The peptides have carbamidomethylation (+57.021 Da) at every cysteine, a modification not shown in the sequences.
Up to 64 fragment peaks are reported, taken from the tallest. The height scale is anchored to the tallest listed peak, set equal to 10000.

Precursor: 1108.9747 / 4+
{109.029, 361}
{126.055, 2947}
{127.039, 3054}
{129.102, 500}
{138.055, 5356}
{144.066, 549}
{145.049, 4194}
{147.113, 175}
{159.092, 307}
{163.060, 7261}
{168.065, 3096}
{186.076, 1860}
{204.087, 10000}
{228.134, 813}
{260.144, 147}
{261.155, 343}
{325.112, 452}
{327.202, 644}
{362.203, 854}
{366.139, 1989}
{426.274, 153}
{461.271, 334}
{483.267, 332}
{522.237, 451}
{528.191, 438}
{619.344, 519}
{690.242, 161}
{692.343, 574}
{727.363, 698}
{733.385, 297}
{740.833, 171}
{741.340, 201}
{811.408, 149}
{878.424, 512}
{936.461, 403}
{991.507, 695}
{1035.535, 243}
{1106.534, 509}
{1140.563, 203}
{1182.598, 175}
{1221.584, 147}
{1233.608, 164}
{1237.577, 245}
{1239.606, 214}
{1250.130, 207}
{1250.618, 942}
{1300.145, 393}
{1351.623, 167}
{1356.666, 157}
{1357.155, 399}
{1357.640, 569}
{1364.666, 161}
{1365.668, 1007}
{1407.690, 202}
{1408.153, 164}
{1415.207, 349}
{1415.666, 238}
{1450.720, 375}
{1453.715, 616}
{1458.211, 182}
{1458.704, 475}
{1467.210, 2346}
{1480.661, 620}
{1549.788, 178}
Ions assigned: none
Best match: none found

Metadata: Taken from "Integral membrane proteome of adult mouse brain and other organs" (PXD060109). Source organism: Mus musculus. Conditions of this sample: genotype: wild type; material: intestine; extract: integral membrane fraction (carbonate-extracted); time: adult. Digestion was done with trypsin.